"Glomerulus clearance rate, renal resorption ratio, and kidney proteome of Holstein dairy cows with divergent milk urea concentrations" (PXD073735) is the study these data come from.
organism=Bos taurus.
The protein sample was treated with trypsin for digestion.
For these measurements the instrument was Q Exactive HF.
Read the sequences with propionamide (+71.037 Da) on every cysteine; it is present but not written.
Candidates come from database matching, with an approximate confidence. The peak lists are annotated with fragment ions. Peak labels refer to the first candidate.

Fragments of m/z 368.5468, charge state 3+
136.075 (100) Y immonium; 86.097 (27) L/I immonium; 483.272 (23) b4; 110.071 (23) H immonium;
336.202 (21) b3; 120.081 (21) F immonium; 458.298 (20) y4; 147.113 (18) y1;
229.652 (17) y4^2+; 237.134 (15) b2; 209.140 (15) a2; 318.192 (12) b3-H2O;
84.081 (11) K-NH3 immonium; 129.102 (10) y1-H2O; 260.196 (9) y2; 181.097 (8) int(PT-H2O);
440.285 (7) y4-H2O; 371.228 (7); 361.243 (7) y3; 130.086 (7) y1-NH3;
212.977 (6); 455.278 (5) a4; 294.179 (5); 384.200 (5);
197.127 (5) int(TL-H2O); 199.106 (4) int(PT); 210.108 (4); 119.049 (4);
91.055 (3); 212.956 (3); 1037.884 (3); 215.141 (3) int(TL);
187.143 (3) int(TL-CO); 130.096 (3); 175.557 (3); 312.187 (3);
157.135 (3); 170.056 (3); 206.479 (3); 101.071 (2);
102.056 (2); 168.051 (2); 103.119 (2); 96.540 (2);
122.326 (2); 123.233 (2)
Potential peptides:
1. HVVFYPTLK - 99%
Modifications: none; Elemental formula: C55H82N12O12; Mass error: +1.0 ppm; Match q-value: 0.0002; From protein: Chitinase domain-containing protein 1 (CHID1, Q5EAB4); Residues: 353-361; Species: Bos taurus